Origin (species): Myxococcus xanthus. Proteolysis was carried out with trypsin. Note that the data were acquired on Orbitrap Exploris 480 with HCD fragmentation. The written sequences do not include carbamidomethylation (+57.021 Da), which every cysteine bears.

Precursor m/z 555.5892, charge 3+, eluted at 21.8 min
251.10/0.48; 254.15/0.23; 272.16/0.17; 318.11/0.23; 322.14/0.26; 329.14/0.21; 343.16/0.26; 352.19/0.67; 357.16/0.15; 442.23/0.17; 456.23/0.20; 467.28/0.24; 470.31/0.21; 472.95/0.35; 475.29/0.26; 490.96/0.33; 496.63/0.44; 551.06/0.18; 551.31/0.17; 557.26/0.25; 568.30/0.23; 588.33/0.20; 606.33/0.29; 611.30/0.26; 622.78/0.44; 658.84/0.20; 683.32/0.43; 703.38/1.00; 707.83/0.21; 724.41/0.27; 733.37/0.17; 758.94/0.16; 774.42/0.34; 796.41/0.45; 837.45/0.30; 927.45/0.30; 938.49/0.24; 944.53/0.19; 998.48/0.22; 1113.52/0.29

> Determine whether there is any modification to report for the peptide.
The answer is no.

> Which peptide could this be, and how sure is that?
1. SYAVMDAMIDQHQR, 99%

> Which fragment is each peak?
{"y4+": 568.30, "y5+": 683.32, "y6+": 796.41, "y7+": 927.45, "y8+": 998.48, "y9+": 1113.52, "y9++": 557.26, "y10++": 622.78, "y12++": 707.83, "b2+": 251.10, "b3+": 322.14, "internal MDA": 318.11}

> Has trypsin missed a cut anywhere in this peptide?
There are none.

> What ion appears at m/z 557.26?
The signal at m/z 557.26 corresponds to y9++, namely the last 9 residues (DAMIDQHQR), charge 2+.

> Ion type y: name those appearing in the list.
y4, y5, y6, y7, y8, y9, y10 and y12.

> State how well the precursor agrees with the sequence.
That is an error of +0.7 ppm, since the calculated m/z is 555.5888.